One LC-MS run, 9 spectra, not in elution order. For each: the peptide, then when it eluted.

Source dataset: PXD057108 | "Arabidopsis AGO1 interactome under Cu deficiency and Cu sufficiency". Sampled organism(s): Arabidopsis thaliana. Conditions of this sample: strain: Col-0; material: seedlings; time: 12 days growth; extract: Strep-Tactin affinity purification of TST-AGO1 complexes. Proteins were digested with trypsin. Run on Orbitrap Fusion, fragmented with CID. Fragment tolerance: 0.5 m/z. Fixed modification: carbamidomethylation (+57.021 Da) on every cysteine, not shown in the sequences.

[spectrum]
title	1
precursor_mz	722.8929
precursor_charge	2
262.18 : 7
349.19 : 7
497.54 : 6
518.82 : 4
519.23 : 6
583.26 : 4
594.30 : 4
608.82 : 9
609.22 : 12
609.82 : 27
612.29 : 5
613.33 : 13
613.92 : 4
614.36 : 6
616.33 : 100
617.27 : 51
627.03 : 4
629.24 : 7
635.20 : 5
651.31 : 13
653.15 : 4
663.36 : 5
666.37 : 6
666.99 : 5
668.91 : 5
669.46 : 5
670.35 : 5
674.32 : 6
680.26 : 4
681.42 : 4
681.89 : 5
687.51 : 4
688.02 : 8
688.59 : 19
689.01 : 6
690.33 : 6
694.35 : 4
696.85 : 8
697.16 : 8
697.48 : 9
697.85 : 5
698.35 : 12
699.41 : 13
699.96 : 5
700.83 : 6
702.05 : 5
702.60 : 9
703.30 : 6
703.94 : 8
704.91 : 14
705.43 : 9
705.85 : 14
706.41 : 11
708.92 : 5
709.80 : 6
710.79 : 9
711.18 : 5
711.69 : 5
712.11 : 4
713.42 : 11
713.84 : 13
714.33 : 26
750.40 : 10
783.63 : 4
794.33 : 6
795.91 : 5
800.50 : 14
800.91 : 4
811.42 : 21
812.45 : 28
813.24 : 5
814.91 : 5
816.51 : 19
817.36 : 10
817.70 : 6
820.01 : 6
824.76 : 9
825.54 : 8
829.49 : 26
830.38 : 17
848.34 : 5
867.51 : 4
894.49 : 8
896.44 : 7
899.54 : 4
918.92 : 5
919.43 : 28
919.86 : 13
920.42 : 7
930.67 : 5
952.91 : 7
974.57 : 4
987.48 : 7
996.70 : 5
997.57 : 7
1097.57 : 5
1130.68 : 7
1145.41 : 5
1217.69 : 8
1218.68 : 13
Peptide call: NISSGGLSIPGLSSR (secure, 99%)
Annotation:
262.18 → y2
349.19 → y3
519.23 → y5
612.29 → b7-17
616.33 → y6
617.27 → y6 M+1
629.24 → b7
698.35 → b8-18
699.41 → b8-17
713.84 → p-18^2
811.42 → b9-18
812.45 → b9-17
816.51 → y8
817.36 → y8 M+1
829.49 → b9
830.38 → b9 M+1
1130.68 → y12
1217.69 → y13
RT: 56.4 min

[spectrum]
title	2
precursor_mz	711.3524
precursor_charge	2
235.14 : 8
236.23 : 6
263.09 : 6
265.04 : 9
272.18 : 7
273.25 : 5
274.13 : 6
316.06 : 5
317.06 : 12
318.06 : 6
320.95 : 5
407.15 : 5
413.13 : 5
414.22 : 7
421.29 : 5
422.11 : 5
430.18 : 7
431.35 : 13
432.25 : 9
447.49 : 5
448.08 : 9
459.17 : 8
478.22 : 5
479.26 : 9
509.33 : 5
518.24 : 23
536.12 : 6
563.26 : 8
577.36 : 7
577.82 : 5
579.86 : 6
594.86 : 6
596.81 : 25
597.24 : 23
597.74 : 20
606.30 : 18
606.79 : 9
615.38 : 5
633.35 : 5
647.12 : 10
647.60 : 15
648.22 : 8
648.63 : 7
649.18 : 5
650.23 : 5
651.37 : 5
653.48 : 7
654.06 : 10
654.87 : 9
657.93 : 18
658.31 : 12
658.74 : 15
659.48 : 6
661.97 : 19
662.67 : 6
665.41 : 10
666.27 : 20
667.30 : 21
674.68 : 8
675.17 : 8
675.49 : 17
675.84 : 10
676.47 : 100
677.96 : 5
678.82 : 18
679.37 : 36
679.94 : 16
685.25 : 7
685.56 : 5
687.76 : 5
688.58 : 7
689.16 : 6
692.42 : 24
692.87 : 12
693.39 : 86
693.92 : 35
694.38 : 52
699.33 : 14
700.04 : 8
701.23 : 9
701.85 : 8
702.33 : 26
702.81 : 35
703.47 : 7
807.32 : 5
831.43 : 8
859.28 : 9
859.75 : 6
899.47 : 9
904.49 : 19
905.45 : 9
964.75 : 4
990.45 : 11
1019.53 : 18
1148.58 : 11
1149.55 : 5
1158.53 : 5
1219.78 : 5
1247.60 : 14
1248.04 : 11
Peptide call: VFRDNQVMQER (secure, 99%)
Annotation:
414.22 → y3-18
518.24 → b4
563.26 → y4
615.38 → b5-17
661.97 → y10^2
702.81 → p-18^2
859.28 → b7
904.49 → y7
905.45 → y7 M+1
990.45 → b8
1019.53 → y8
1158.53 → y9-17
1247.60 → b10
RT: 31.0 min

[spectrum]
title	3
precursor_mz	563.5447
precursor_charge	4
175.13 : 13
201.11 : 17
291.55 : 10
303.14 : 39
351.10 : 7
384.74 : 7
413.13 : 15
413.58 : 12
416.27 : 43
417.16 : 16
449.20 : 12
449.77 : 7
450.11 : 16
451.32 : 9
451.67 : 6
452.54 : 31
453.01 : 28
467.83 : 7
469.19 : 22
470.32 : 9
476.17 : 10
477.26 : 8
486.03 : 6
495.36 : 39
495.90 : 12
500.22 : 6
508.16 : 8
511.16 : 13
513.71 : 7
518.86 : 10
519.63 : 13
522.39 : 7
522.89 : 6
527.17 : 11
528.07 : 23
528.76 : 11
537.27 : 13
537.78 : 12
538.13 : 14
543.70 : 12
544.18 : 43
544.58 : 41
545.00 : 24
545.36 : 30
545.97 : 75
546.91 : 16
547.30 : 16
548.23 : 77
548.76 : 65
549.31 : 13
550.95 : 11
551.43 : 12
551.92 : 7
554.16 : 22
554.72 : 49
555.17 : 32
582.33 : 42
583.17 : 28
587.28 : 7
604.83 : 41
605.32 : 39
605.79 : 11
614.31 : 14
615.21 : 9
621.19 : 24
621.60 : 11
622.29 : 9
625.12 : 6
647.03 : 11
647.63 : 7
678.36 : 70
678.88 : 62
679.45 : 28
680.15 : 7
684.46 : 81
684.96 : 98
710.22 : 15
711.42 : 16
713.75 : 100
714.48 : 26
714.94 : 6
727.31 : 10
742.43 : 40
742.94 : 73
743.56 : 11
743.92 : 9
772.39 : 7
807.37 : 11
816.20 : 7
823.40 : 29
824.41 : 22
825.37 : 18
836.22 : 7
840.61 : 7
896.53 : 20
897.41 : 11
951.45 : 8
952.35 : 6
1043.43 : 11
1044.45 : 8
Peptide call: LSYEQFGAFLGNVKDLNAHK (secure, 99%)
Annotation:
201.11 → b2
469.19 → y4
470.32 → y4 M+1
495.36 → y14^3
544.58 → y15^3
548.23 → y10^2
582.33 → y5
587.28 → y16^3
604.83 → y11^2
621.19 → b5
678.36 → y12^2
684.46 → y18^3
742.43 → y14^2
816.20 → y15^2
896.53 → b8
897.41 → b8 M+1
1043.43 → b9
1044.45 → b9 M+1
RT: 60.8 min

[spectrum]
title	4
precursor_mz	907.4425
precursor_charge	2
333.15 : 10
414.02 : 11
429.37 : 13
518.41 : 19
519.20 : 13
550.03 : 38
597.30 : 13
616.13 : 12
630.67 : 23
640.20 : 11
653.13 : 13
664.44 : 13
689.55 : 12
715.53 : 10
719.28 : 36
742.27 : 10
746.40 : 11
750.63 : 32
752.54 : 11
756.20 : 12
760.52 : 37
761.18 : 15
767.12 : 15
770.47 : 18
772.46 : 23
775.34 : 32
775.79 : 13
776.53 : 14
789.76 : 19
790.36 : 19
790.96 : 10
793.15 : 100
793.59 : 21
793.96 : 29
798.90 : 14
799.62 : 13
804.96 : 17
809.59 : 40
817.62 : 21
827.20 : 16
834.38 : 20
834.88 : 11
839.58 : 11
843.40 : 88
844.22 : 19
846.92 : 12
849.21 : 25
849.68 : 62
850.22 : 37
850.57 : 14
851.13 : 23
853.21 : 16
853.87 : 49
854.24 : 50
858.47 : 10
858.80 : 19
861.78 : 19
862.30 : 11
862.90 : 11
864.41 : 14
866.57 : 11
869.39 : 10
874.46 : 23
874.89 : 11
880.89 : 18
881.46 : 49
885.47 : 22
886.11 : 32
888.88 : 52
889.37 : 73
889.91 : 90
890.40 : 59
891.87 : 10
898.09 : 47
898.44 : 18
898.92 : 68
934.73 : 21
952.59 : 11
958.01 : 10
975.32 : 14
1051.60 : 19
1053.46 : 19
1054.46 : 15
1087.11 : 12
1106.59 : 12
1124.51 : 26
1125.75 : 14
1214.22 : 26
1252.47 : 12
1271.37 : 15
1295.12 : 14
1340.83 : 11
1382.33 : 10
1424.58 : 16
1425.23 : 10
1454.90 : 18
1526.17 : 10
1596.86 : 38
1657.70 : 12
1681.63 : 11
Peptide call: CKANSEATLGTYKGDAK (secure, 99%)
Annotation:
333.15 → y3
518.41 → y5
761.18 → b7
839.58 → y8
862.30 → b8
898.92 → p-18^2
952.59 → y9
975.32 → b9
1053.46 → y10
1054.46 → y10 M+1
1106.59 → y11-18
1124.51 → y11
1340.83 → y13
1424.58 → b13
1454.90 → y14
1596.86 → b15
RT: 25.2 min

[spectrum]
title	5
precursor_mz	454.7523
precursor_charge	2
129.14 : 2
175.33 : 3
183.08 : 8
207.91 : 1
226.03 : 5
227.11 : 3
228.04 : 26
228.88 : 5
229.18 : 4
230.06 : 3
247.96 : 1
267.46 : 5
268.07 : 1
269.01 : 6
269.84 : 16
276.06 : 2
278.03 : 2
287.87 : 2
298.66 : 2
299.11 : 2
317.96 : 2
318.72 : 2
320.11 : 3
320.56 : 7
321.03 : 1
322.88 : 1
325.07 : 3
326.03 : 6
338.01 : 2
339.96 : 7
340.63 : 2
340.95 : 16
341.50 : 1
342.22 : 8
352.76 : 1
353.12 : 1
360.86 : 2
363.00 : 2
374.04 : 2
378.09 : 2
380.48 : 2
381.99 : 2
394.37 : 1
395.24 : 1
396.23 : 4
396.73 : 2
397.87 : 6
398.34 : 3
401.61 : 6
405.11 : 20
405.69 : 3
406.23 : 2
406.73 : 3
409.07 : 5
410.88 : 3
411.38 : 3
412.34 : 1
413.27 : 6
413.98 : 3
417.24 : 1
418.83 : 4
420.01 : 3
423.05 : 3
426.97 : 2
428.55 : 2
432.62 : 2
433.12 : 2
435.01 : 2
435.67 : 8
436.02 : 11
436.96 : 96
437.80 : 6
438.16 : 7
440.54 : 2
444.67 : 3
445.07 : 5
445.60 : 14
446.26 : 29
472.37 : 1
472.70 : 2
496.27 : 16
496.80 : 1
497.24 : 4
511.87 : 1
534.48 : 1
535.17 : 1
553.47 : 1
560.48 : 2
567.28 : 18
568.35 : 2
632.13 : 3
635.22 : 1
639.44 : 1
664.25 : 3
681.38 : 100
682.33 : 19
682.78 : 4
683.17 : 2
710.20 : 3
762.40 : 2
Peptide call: VKNASAYR (secure, 99%)
Annotation:
228.04 → b2
342.22 → b3
405.11 → y7^2
413.27 → b4
445.60 → p-18^2
496.27 → y4
567.28 → y5
568.35 → y5 M+1
681.38 → y6
682.33 → y6 M+1
RT: 18.2 min

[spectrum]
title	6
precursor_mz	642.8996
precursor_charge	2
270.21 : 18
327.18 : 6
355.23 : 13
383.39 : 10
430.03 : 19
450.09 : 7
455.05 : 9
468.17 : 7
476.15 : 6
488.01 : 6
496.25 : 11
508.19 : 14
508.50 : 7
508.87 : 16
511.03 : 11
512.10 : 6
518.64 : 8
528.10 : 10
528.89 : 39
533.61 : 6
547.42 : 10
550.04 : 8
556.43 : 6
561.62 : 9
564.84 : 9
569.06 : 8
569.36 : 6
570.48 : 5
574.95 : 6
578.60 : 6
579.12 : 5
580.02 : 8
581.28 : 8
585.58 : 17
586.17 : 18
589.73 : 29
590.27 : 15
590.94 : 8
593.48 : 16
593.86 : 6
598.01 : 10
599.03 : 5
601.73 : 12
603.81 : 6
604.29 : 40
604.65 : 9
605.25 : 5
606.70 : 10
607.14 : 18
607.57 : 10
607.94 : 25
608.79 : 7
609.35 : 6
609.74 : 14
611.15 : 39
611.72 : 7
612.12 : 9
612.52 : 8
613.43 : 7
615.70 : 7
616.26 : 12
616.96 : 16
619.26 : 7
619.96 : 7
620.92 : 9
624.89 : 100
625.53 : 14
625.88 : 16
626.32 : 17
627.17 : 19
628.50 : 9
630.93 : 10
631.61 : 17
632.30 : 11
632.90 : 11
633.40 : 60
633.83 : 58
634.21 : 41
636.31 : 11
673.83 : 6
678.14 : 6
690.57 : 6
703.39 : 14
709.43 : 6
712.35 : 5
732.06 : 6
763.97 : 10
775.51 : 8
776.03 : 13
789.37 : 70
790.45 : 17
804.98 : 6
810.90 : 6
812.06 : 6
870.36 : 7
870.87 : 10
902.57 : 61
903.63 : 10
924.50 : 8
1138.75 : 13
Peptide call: VGLIIGKGGETIK (secure, 99%)
Annotation:
270.21 → b3
355.23 → a4
383.39 → b4
496.25 → b5
508.50 → y10^2
547.42 → y5
564.84 → y11^2
593.48 → y12^2
604.29 → y6
633.40 → p-18^2
789.37 → y8
790.45 → y8 M+1
902.57 → y9
903.63 → y9 M+1
924.50 → b10
1138.75 → b12
RT: 39.8 min

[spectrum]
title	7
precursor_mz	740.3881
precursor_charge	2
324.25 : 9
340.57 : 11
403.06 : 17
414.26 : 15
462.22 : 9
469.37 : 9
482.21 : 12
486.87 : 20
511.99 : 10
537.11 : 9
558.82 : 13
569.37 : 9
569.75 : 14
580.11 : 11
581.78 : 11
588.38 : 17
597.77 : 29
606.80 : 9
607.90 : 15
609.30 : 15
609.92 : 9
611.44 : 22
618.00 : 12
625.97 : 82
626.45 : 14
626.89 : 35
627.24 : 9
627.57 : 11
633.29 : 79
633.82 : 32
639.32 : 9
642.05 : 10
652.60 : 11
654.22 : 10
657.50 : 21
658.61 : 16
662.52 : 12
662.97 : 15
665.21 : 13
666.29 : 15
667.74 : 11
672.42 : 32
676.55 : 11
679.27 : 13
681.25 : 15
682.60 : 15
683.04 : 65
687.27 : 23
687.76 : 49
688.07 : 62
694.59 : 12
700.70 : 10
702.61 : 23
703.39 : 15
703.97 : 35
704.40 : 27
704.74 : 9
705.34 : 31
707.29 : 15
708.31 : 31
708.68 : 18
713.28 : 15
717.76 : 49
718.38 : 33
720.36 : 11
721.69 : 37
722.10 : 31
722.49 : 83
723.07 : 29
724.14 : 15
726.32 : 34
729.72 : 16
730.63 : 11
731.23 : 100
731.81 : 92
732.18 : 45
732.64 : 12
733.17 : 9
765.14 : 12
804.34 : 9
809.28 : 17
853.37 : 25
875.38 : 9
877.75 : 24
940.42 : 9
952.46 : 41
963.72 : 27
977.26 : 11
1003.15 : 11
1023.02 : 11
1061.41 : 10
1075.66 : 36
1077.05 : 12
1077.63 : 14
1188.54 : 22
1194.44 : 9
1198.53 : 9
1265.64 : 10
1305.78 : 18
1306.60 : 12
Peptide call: DVAGGKVNQAHLDR (secure, 99%)
Annotation:
403.06 → y3
609.30 → b7-18
611.44 → y5
633.29 → y12^2
683.04 → y13^2
731.23 → p-18^2
853.37 → y7
940.42 → b10
952.46 → y8
1077.63 → b11
1194.44 → y11
1265.64 → y12
1305.78 → b13
1306.60 → b13 M+1
RT: 25.7 min

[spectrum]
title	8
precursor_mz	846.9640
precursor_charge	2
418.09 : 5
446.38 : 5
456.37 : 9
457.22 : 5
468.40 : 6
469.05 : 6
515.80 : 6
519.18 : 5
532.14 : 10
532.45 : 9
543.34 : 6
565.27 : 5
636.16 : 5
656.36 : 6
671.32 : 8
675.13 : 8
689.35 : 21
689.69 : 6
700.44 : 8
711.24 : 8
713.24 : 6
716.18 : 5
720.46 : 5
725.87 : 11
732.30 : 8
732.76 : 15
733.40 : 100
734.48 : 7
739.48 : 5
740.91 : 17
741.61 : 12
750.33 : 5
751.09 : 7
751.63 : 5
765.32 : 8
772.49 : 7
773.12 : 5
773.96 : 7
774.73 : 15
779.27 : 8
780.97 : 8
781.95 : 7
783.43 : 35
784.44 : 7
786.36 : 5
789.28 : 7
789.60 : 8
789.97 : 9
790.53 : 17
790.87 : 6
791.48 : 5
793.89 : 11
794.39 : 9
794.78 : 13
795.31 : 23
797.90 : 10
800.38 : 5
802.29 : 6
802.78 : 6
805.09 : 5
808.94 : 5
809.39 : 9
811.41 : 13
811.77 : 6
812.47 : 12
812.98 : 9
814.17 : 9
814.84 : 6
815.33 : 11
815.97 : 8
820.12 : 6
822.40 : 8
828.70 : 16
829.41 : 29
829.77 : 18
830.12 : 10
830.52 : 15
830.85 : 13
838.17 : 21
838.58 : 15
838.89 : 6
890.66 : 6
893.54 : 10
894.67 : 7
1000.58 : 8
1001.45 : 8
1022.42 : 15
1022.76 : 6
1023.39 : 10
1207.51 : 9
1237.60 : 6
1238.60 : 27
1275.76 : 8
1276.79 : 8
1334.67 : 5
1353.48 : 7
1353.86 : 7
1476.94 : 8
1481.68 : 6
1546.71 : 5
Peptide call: VIKDSKEAEQFTVAK (secure, 99%)
Annotation:
456.37 → b4
543.34 → b5
565.27 → y5
671.32 → b6
740.91 → y13^2
772.49 → a7
783.43 → b7-17
784.44 → b7-17 M+1
800.38 → b7
822.40 → y7
838.17 → p-18^2
893.54 → y8
1000.58 → b9
1022.42 → y9
1237.60 → y11
1275.76 → b11
1334.67 → y12-18
1546.71 → b14
RT: 31.0 min

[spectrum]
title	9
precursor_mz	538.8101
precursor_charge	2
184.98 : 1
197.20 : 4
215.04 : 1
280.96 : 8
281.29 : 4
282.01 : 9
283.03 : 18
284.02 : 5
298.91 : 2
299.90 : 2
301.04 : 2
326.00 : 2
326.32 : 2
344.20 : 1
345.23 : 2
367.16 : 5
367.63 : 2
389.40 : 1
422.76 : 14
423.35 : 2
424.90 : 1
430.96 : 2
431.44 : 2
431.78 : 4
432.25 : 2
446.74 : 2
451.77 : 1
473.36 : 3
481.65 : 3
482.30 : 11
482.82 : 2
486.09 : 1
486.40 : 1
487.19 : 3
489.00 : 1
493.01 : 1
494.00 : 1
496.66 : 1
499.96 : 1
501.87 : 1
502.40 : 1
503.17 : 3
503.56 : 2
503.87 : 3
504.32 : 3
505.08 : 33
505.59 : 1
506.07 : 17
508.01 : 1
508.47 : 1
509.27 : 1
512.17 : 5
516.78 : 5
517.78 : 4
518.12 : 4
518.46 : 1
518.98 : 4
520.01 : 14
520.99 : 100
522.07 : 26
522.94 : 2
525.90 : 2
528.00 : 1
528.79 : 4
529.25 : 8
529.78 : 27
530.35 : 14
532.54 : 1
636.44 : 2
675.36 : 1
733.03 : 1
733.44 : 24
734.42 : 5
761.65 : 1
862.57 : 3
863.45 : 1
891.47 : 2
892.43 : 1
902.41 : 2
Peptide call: LTEPYKGIR (secure, 99%)
Annotation:
197.20 → b2-18
422.76 → y7-18^2
431.78 → y7^2
473.36 → y4
482.30 → y8^2
529.78 → p-18^2
733.44 → y6
734.42 → y6 M+1
862.57 → y7
863.45 → y7 M+1
RT: 31.2 min